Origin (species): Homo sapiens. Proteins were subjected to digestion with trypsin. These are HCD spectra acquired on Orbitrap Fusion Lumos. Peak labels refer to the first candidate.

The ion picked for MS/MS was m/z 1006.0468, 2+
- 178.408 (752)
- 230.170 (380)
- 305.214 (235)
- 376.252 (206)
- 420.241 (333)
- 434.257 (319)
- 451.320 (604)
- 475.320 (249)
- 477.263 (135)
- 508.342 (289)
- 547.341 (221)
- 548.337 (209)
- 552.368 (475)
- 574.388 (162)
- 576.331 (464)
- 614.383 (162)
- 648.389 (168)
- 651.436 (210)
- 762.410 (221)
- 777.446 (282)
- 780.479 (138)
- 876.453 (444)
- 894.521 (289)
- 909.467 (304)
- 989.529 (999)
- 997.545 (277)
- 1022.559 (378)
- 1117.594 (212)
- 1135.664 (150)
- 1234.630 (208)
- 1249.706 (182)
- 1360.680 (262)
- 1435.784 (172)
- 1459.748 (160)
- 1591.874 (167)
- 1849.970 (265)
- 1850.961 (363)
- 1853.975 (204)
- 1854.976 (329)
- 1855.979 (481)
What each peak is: 451.320 -> y1 | 614.383 -> y2 | 777.446 -> y3 | 989.529 -> y5 | 434.257 -> b1 | 547.341 -> b2 | 648.389 -> b3 | 909.467 -> b5 | 1022.559 -> b6 | 1234.630 -> b8 | 305.214 -> whole tag
Ranked matches:
#1 (tmtpro)-EITTC(cam)LPDYYK(tmtpro) 0.90
Molecular formula: C79[13C]14H145N15[15N]4O27S; Calculated mass: 2010.0629 Da; Precursor error: +8.0 ppm; Share of listed intensity explained: 32%; From protein: Leucine--tRNA ligase, mitochondrial (LARS2, Q15031); Protein positions: 173-183; Observed mass: 2010.079 Da; Order not fixed by the main ion series: T4-C5, P7-D8